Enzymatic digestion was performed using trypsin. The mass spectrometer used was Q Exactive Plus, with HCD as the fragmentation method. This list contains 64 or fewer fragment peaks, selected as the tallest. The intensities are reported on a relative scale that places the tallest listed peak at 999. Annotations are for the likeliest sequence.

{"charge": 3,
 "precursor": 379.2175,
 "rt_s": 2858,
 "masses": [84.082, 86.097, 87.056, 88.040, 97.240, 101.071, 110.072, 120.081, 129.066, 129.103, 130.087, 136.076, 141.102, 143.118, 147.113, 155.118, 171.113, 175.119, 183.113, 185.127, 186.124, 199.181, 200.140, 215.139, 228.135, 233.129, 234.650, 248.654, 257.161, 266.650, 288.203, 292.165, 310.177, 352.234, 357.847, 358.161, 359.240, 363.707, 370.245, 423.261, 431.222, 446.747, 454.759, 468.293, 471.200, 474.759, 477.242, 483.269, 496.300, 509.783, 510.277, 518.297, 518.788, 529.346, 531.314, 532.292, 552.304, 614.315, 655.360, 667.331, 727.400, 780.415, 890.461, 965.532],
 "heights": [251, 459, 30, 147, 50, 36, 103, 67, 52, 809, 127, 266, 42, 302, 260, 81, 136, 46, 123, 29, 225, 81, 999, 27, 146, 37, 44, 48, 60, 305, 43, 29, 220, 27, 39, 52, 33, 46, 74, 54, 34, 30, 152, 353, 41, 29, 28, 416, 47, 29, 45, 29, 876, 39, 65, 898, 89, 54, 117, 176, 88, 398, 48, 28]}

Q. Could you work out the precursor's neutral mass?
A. It comes to 1134.631 Da, via (m/z − 1.00728) × 3.

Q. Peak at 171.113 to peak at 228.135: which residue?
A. Here the gap is 57.022, a match for glycine (G) with its residue mass of 57.021.

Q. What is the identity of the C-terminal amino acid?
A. Lysine, written K.

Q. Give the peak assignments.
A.
* 147.113 = y1 +K
* 310.177 = y2 +Y
* 423.261 = y3 +I
* 552.304 = y4 +E
* 667.331 = y5 +D
* 780.415 = y6 +L
* 454.759 = y7^2+ +K
* 965.532 = y8 +G
* 483.269 = y8^2+
* 518.788 = y9^2+ +A
* 171.113 = b2 +VA
* 228.135 = b3 +G
* 129.103 = y1-18
* 130.087 = y1-17
* 292.165 = y2-18
* 474.759 = y8-17^2+
* 509.783 = y9-18^2+
* 510.277 = y9-17^2+
* 143.118 = a2
* 200.140 = a3
* 101.071 = int(AG-28)
* 129.066 = int(AG)
* 186.124 = int(GK)
* 257.161 = int(AGK)
* 358.161 = int(LDE)
* 370.245 = int(AGKL)
* 84.082 = imm. K-17
* 86.097 = imm. L/I
* 88.040 = imm. D
* 136.076 = imm. Y

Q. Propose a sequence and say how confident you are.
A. VAGKLDEIYK
Chance of being right: 0.99

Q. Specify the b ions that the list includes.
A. b2 and b3.

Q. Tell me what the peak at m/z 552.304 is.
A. m/z 552.304, ion y4, the last 4 residues (EIYK), charge 1+.